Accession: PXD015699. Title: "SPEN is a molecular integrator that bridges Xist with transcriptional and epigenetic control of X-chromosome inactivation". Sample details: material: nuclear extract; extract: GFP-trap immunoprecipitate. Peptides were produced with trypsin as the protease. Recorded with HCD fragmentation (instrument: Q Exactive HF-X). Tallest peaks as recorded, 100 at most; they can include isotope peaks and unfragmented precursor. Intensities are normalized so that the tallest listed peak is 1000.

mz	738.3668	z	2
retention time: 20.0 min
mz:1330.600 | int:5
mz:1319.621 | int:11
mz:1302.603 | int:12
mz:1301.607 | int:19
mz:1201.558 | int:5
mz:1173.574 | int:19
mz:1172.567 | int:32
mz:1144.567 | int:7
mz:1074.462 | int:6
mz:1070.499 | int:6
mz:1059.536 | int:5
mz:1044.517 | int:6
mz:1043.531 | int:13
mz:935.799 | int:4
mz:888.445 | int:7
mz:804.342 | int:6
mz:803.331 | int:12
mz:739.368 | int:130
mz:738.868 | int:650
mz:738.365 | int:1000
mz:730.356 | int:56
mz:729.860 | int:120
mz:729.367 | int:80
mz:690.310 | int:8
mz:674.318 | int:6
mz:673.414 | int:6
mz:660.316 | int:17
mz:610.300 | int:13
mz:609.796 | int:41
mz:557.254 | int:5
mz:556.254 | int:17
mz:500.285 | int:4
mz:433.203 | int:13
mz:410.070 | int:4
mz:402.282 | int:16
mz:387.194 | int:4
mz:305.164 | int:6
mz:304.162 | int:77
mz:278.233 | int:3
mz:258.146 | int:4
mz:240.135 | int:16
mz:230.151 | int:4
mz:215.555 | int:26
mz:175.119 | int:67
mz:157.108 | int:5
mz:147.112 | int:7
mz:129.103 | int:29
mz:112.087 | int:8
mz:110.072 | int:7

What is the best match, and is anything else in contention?
KEMQLRQEEER, probability 0.99

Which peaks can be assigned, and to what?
{"738.365": "precursor^2", "738.868": "precursor^2+i", "739.368": "precursor^2+2i", "729.860": "precursor-17^2", "729.367": "precursor-18^2", "304.162": "y2", "175.119": "y1", "730.356": "precursor-17^2+i", "609.796": "y9^2", "1172.567": "b9", "1301.607": "b10", "1173.574": "b9+i", "240.135": "b2-18", "610.300": "y9^2+i", "433.203": "y3", "1043.531": "b8", "1302.603": "b10+i", "690.310": "y5", "112.087": "immonium R-17", "305.164": "y2+i", "674.318": "y10^2", "1201.558": "y9-17", "157.108": "y1-18", "1330.600": "y10-17", "258.146": "b2", "230.151": "a2"}

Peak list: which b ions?
b2, b8, b9 and b10.

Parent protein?
Splicing factor, proline- and glutamine-rich (Sfpq, Q8VIJ6), residues 553 to 563.